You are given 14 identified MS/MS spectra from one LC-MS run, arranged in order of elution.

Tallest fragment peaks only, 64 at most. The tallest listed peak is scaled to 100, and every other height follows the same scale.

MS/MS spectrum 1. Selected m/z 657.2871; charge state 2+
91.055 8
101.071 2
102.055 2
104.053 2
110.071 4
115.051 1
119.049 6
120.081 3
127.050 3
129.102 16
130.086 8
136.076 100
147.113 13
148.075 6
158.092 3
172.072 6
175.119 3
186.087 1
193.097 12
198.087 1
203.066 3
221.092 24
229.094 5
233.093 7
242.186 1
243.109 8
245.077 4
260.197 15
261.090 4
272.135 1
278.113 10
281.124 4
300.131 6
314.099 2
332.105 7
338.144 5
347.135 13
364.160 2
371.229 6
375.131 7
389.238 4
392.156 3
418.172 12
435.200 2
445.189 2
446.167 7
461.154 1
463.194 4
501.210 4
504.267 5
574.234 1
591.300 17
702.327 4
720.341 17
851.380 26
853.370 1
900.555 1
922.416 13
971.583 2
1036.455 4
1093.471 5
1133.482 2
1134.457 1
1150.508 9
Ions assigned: 147.113: y1 | 260.197: y2 | 389.238: y3 | 504.267: y4 | 591.300: y5 | 720.341: y6 | 851.380: y7 | 922.416: y8 | 1036.455: y9 | 1093.471: y10 | 1150.508: y11 | 221.092: b2 | 278.113: b3 | 392.156: b4 | 463.194: b5 | 129.102: y1-H2O | 130.086: y1-NH3 | 242.186: y2-H2O | 371.229: y3-H2O | 702.327: y6-H2O | 1133.482: y11-NH3 | 375.131: b4-NH3 | 445.189: b5-H2O | 446.167: b5-NH3 | 193.097: a2 | 364.160: a4 | 435.200: a5 | 115.051: internal GG | 158.092: internal NA-CO | 172.072: internal GN | 186.087: internal NA | 203.066: internal SD | 229.094: internal GGN | 243.109: internal GNA | 245.077: internal DE | 261.090: internal ME | 300.131: internal GGNA | 461.154: internal ESDE | 102.055: imm E | 104.053: imm M | 136.076: imm Y
Interpretation: YGGNAMESDELK (99%)

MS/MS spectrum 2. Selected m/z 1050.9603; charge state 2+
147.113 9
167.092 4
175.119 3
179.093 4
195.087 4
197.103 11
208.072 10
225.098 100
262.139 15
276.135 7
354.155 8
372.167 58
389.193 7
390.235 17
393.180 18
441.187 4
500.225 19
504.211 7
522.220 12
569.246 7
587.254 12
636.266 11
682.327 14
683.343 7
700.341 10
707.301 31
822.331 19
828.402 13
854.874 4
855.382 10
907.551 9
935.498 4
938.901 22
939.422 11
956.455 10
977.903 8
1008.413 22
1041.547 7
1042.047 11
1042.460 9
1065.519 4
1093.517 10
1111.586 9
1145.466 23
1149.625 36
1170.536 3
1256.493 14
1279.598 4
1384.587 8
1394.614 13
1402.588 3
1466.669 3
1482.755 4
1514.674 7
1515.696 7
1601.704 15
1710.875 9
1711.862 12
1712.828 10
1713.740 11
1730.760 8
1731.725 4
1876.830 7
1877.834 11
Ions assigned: 147.113: y1 | 262.139: y2 | 393.180: y3 | 522.220: y4 | 636.266: y5 | 707.301: y6 | 822.331: y7 | 1008.413: y8 | 1145.466: y9 | 1514.674: y12 | 1601.704: y13 | 1876.830: y15 | 225.098: b2 | 372.167: b3 | 500.225: b4 | 587.254: b5 | 700.341: b6 | 828.402: b7 | 956.455: b8 | 1093.517: b9 | 1279.598: b10 | 1394.614: b11 | 854.874: b14^2 | 977.903: b16^2 | 504.211: y4-H2O | 1256.493: y10-NH3 | 354.155: b3-H2O | 569.246: b5-H2O | 682.327: b6-H2O | 939.422: b8-NH3 | 197.103: a2 | 1065.519: a9 | 1042.460: precursor-NH3^2 | 276.135: internal FQ | 1877.834: y15 M+1
Interpretation: SHFQSLQQHWDANEMDK (99%)

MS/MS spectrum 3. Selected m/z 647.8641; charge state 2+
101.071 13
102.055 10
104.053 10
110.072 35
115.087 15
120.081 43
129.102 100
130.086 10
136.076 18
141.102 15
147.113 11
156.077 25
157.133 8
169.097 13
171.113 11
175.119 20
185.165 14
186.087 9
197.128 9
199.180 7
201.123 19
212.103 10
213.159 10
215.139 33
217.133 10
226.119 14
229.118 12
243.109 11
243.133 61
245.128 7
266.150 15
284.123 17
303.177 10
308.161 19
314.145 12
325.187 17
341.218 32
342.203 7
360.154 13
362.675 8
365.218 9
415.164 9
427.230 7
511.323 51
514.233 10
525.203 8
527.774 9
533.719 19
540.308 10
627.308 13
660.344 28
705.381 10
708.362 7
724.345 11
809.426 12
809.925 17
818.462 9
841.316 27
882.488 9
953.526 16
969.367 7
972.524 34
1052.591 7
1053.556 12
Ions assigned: 147.113: y1 | 511.323: y5 | 882.488: y8 | 953.526: y9 | 1052.591: y10 | 243.133: b2 | 342.203: b3 | 129.102: y1-H2O | 130.086: y1-NH3 | 215.139: a2 | 102.055: imm E
Interpretation: LEVAEELPPAVK (90%)

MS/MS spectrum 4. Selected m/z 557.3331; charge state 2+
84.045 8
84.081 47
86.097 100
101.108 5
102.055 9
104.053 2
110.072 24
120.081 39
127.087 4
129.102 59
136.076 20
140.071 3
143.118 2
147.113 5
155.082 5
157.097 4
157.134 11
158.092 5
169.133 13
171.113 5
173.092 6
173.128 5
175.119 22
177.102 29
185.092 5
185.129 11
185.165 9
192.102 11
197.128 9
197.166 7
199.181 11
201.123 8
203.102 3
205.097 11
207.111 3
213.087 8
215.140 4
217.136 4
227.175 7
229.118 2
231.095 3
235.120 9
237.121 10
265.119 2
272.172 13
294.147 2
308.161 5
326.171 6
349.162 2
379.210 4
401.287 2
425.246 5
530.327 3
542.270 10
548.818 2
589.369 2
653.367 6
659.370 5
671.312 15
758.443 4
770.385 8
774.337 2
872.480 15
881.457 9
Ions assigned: 175.119: y1 | 401.287: y3 | 530.327: y4 | 659.370: y5 | 758.443: y6 | 872.480: y7 | 158.092: y1-NH3 | 101.108: a1 | 548.818: precursor-NH3^2 | 84.045: imm E-H2O | 84.081: imm K-NH3 | 86.097: imm L/I | 102.055: imm E
Interpretation: KLNVEELLR (99%)
Likely interfering peptide: ETLVEYGFR [z=2] - 231.095: b2 | 379.210: y3 | 542.270: y4 | 671.312: y5 | 770.385: y6

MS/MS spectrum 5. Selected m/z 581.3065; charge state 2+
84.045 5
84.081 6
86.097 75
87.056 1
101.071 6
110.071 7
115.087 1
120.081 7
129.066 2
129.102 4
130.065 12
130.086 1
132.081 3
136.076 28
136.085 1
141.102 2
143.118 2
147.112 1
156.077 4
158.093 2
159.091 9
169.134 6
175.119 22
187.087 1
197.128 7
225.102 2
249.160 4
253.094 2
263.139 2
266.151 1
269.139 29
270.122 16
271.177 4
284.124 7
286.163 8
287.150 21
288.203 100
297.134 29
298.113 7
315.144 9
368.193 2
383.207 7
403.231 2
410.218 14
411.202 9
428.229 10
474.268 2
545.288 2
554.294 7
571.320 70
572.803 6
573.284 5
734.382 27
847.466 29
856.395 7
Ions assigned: 175.119: y1 | 288.203: y2 | 403.231: y3 | 474.268: y4 | 571.320: y5 | 286.163: y5^2 | 734.382: y6 | 847.466: y7 | 315.144: b2 | 428.229: b3 | 158.093: y1-NH3 | 271.177: y2-NH3 | 554.294: y5-NH3 | 297.134: b2-H2O | 410.218: b3-H2O | 411.202: b3-NH3 | 573.284: b4-H2O | 856.395: b7-H2O | 101.071: a1 | 287.150: a2 | 284.124: internal PAD | 84.045: imm Q-NH3 | 86.097: imm L/I | 136.076: imm Y | 159.091: imm W
Interpretation: QWLYPADLR (99%)

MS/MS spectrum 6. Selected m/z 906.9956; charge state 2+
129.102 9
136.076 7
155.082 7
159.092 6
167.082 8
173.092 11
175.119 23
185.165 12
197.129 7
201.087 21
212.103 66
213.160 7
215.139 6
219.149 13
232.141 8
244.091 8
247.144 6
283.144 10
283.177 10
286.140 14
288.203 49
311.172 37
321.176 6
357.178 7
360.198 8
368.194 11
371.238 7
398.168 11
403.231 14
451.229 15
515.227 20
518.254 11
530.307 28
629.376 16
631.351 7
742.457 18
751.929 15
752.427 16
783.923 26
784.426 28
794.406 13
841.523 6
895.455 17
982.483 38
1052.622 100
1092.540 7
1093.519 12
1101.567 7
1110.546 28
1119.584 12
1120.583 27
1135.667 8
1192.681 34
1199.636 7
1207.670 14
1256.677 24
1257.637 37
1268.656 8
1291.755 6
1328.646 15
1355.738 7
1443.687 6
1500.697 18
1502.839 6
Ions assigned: 175.119: y1 | 232.141: y2 | 360.198: y3 | 530.307: y5 | 629.376: y6 | 742.457: y7 | 841.523: y8 | 1052.622: y10 | 1256.677: y12 | 1355.738: y13 | 783.923: y15^2 | 247.144: b2 | 1192.681: y12-CH4SO | 1291.755: y13-CH4SO | 1502.839: y15-CH4SO | 751.929: y15-CH4SO^2 | 219.149: a2 | 311.172: internal PNV | 368.194: internal PNVG | 515.227: internal PNVGM[Oxidation] | 752.427: y15-CH4SO^2 M+1 | 784.426: y15^2 M+1
Interpretation: VFPNVGM[Oxidation]PNVLVGLQGR (99%)

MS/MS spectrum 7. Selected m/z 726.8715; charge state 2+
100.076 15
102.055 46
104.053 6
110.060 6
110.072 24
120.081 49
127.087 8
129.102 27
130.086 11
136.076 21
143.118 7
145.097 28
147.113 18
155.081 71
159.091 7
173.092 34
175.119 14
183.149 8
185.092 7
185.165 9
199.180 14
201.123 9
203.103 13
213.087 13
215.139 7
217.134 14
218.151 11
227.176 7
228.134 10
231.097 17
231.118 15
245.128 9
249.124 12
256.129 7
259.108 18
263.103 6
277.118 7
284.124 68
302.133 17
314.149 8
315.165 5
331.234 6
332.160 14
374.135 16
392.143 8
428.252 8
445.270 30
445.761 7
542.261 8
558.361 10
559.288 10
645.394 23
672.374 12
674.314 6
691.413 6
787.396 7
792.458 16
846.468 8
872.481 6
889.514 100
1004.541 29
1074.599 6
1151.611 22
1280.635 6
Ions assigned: 147.113: y1 | 218.151: y2 | 331.234: y3 | 558.361: y5 | 645.394: y6 | 792.458: y7 | 889.514: y8 | 1004.541: y9 | 1151.611: y10 | 173.092: b2 | 302.133: b3 | 129.102: y1-H2O | 130.086: y1-NH3 | 201.123: y2-NH3 | 428.252: y4-NH3 | 872.481: y8-NH3 | 155.081: b2-H2O | 284.124: b3-H2O | 145.097: a2 | 185.092: internal DP-CO | 203.103: internal TE-CO | 213.087: internal DP | 217.134: internal PF-CO | 228.134: internal LN | 231.097: internal TE | 245.128: internal PF | 249.124: internal EF-CO | 259.108: internal EF-H2O | 263.103: internal FD | 277.118: internal EF | 314.149: internal PFS-H2O | 315.165: internal SLN | 332.160: internal PFS | 374.135: internal EFD-H2O | 392.143: internal EFD | 559.288: internal PFSLN | 672.374: internal PFSLNL | 102.055: imm E | 120.081: imm F
Interpretation: ATEFDPFSLNLAK (99%)

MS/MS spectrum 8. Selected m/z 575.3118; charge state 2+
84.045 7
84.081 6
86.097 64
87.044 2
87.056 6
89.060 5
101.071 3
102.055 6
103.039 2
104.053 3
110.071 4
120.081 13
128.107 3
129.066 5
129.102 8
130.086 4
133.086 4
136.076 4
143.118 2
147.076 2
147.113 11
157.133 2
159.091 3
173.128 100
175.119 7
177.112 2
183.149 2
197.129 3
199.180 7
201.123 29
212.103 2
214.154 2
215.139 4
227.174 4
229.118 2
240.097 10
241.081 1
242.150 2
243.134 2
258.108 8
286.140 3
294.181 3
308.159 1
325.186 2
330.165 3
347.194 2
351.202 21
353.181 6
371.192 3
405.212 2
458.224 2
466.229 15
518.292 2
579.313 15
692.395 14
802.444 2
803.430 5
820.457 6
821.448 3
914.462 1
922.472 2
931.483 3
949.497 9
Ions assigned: 147.113: y1 | 294.181: y2 | 351.202: y3 | 466.229: y4 | 579.313: y5 | 692.395: y6 | 820.457: y7 | 949.497: y8 | 201.123: b2 | 330.165: b3 | 458.224: b4 | 129.102: y1-H2O | 130.086: y1-NH3 | 802.444: y7-H2O | 803.430: y7-NH3 | 931.483: y8-H2O | 173.128: a2 | 199.180: internal IL-CO | 214.154: internal QI-CO | 215.139: internal LE-CO | 227.174: internal IL | 229.118: internal LD | 240.097: internal EQ-H2O | 242.150: internal QI | 243.134: internal LE | 258.108: internal EQ | 286.140: internal LDG | 353.181: internal LEQ-H2O | 371.192: internal LEQ | 84.045: imm E-H2O | 84.081: imm K-NH3 | 86.097: imm L/I | 101.071: imm Q | 102.055: imm E | 120.081: imm F
Interpretation: SLEQILDGFK (99%)

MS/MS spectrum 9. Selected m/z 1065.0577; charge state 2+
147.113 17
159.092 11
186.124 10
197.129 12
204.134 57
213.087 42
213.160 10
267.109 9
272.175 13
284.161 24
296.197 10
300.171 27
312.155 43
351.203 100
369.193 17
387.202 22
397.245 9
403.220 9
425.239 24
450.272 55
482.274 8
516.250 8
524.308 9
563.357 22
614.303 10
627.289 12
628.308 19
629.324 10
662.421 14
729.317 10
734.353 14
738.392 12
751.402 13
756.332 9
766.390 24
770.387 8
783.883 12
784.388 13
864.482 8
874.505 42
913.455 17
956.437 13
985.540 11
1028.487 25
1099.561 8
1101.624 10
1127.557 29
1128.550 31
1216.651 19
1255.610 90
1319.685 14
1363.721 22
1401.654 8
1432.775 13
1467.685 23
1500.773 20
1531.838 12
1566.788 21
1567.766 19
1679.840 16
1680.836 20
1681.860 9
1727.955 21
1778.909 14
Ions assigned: 147.113: y1 | 204.134: y2 | 351.203: y3 | 450.272: y4 | 563.357: y5 | 662.421: y6 | 874.505: y8 | 1101.624: y10 | 1216.651: y11 | 1363.721: y12 | 1500.773: y13 | 300.171: b2 | 387.202: b3 | 629.324: b5 | 766.390: b6 | 913.455: b7 | 1028.487: b8 | 1127.557: b9 | 1255.610: b10 | 628.308: b10^2 | 1467.685: b12 | 734.353: b12^2 | 783.883: b13^2 | 1679.840: b14 | 1778.909: b15 | 186.124: y2-H2O | 985.540: y9-NH3 | 369.193: b3-H2O | 482.274: b4-H2O | 272.175: a2 | 738.392: a6 | 1099.561: a9 | 213.087: internal PD | 213.160: internal VI | 267.109: internal EH | 312.155: internal PDV | 425.239: internal PDVI | 524.308: internal PDVIV | 159.092: imm W | 784.388: b13^2 M+1 | 1128.550: b9 M+1 | 1680.836: b14 M+1
Interpretation: LWSIEHFDVQPDVIVFGK (99%)

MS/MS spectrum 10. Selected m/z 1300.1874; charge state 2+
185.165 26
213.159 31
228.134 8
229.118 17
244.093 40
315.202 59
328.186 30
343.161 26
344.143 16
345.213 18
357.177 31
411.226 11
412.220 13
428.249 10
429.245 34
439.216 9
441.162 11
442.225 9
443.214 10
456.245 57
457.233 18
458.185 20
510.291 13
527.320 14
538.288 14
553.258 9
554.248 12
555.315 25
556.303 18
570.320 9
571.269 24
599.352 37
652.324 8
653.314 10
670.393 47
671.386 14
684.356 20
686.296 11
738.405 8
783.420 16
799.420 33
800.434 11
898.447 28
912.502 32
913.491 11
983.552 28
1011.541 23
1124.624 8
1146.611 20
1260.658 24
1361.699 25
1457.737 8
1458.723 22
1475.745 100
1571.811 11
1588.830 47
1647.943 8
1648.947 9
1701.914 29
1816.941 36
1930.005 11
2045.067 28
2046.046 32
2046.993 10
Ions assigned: 315.202: y3 | 429.245: y4 | 599.352: y6 | 670.393: y7 | 799.420: y8 | 912.502: y9 | 983.552: y10 | 1146.611: y11 | 1260.658: y12 | 1361.699: y13 | 1475.745: y14 | 1588.830: y15 | 1701.914: y16 | 1816.941: y17 | 2045.067: y19 | 213.159: b2 | 328.186: b3 | 456.245: b4 | 555.315: b5 | 783.420: b7 | 898.447: b8 | 1011.541: b9 | 1124.624: b10 | 412.220: y4-NH3 | 1457.737: y14-H2O | 1458.723: y14-NH3 | 1571.811: y15-NH3 | 439.216: b4-NH3 | 538.288: b5-NH3 | 652.324: b6-H2O | 653.314: b6-NH3 | 185.165: a2 | 428.249: a4 | 527.320: a5 | 228.134: internal QV | 229.118: internal LD | 244.093: internal DQ | 343.161: internal DQV | 344.143: internal DLD | 357.177: internal LDQ | 443.214: internal VDLD | 458.185: internal DQVD
Interpretation: VLDQVDLDLINTNYALEAGLNPAK (99%)

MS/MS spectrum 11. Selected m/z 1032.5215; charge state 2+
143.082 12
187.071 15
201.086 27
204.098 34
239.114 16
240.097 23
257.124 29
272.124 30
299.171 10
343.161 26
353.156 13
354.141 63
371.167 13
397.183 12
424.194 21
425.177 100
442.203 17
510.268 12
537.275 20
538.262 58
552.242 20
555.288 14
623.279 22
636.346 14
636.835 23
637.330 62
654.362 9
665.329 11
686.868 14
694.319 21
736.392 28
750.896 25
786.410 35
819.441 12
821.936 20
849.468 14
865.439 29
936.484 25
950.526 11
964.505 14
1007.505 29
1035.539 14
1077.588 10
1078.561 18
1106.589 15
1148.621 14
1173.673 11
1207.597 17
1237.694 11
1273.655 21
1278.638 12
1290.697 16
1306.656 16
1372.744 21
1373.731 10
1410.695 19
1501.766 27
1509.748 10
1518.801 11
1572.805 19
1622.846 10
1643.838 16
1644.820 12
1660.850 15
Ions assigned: 204.098: y2 | 1410.695: y14 | 1509.748: y15 | 1622.846: y16 | 257.124: b2 | 371.167: b3 | 442.203: b4 | 555.288: b5 | 654.362: b6 | 1290.697: b12 | 1518.801: b14 | 1660.850: b16 | 187.071: y2-NH3 | 239.114: b2-H2O | 240.097: b2-NH3 | 353.156: b3-H2O | 354.141: b3-NH3 | 424.194: b4-H2O | 425.177: b4-NH3 | 537.275: b5-H2O | 538.262: b5-NH3 | 636.346: b6-H2O | 637.330: b6-NH3 | 950.526: b9-NH3 | 1273.655: b12-NH3 | 636.835: b12-H2O^2 | 1372.744: b13-NH3 | 686.868: b13-NH3^2 | 1501.766: b14-NH3 | 750.896: b14-H2O^2 | 1572.805: b15-NH3 | 786.410: b15-H2O^2 | 1643.838: b16-NH3 | 821.936: b16-H2O^2 | 143.082: internal AA | 201.086: internal EA | 272.124: internal EAA | 299.171: internal NAL | 343.161: internal EAAA
Interpretation: QQNALVSLIAHDVEAAAEAN (90%)

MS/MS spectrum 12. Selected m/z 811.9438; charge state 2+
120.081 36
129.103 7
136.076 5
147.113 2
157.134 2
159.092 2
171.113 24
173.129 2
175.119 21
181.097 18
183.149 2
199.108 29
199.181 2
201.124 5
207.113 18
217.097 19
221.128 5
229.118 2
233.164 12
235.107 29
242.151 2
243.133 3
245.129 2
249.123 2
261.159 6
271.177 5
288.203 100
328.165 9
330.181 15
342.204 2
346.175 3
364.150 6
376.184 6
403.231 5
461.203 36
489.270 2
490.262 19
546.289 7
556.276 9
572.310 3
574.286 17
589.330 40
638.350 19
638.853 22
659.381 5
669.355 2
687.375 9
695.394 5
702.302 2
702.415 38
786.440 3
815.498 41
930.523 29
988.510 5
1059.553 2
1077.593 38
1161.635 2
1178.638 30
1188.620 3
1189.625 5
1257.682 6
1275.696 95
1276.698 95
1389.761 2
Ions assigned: 175.119: y1 | 288.203: y2 | 403.231: y3 | 490.262: y4 | 589.330: y5 | 702.415: y6 | 815.498: y7 | 930.523: y8 | 1077.593: y9 | 1178.638: y10 | 1275.696: y11 | 638.350: y11^2 | 235.107: b2 | 546.289: b5 | 271.177: y2-NH3 | 1257.682: y11-H2O | 217.097: b2-H2O | 330.181: b3-H2O | 207.113: a2 | 171.113: internal PT-CO | 173.129: internal SI-CO | 181.097: internal PT-H2O | 199.108: internal PT | 201.124: internal SI | 221.128: internal TF-CO | 229.118: internal DL | 249.123: internal TF | 328.165: internal PTF-H2O | 342.204: internal DLI | 346.175: internal PTF | 364.150: internal TFD | 376.184: internal FDL | 461.203: internal PTFD | 489.270: internal FDLI | 574.286: internal PTFDL | 687.375: internal PTFDLI | 120.081: imm F | 638.853: y11^2 M+1 | 1276.698: y11 M+1
Interpretation: FSIPTFDLIVSDLR (99%)

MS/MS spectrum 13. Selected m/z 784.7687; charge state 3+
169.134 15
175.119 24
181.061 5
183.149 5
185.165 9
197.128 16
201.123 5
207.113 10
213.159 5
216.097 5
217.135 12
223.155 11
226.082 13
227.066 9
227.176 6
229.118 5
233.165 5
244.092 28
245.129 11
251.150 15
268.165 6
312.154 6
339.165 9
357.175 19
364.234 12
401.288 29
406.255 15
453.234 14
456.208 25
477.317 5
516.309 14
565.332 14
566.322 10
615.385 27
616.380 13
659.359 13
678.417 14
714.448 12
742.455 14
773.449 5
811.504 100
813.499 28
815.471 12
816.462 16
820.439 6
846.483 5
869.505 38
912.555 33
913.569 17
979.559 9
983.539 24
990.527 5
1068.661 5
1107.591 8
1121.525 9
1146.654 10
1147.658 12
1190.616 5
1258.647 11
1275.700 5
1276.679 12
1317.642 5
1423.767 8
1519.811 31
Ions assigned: 175.119: y1 | 401.288: y3 | 516.309: y4 | 615.385: y5 | 714.448: y6 | 811.504: y7 | 406.255: y7^2 | 912.555: y8 | 1146.654: y10 | 1275.700: y11 | 1519.811: y13 | 244.092: b2 | 357.175: b3 | 1258.647: y11-NH3 | 820.439: y14-NH3^2 | 226.082: b2-H2O | 227.066: b2-NH3 | 339.165: b3-H2O | 453.234: b4-NH3 | 565.332: b5-H2O | 566.322: b5-NH3 | 678.417: b6-H2O | 815.471: b7-H2O | 816.462: b7-NH3 | 216.097: a2 | 169.134: internal PV-CO | 197.128: internal PV | 201.123: internal DI-CO | 217.135: internal PF-CO | 223.155: internal LH-CO | 227.176: internal IL | 229.118: internal DI | 245.129: internal PF | 251.150: internal LH | 364.234: internal LLH | 477.317: internal LLLH | 1147.658: y10 M+1
Interpretation: QDILLLHPFESFTPVVDLLR (99%)

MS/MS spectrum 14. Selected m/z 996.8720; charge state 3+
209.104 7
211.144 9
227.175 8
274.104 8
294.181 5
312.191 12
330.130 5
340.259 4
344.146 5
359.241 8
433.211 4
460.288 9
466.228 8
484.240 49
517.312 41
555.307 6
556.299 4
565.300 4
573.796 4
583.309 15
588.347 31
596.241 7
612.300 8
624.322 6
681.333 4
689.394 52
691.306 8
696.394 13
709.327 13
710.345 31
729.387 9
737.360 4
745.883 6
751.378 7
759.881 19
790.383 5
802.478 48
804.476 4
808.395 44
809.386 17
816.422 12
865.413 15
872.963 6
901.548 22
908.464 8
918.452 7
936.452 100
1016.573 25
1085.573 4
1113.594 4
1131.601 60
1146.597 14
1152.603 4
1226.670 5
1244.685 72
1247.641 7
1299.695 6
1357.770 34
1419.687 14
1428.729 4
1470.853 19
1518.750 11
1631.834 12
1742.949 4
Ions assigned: 359.241: y3 | 460.288: y4 | 517.312: y5 | 588.347: y6 | 689.394: y7 | 802.478: y8 | 901.548: y9 | 1016.573: y10 | 1131.601: y11 | 1244.685: y12 | 1357.770: y13 | 1470.853: y14 | 209.104: b2 | 596.241: b7 | 709.327: b8 | 808.395: b9 | 865.413: b10 | 433.211: b10^2 | 936.452: b11 | 1146.597: b13 | 573.796: b13^2 | 1247.641: b14 | 624.322: b14^2 | 1419.687: b16 | 710.345: b16^2 | 1518.750: b17 | 759.881: b17^2 | 1631.834: b18 | 816.422: b18^2 | 872.963: b19^2 | 1113.594: y11-H2O | 1226.670: y12-H2O | 790.383: b9-H2O | 681.333: a8 | 908.464: a11 | 211.144: internal PL | 227.175: internal LI | 274.104: internal TGD | 294.181: internal PLT-H2O | 312.191: internal PLT | 330.130: internal DDV | 340.259: internal LII | 344.146: internal IDD | 484.240: internal PLTGD | 583.309: internal PLTGDV
Interpretation: AHGEGGSLVGAPLTGDVLIIDDVITAGTAIR (99%)

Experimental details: The peptides come from proteins digested with trypsin. Instrument for these spectra: Q Exactive.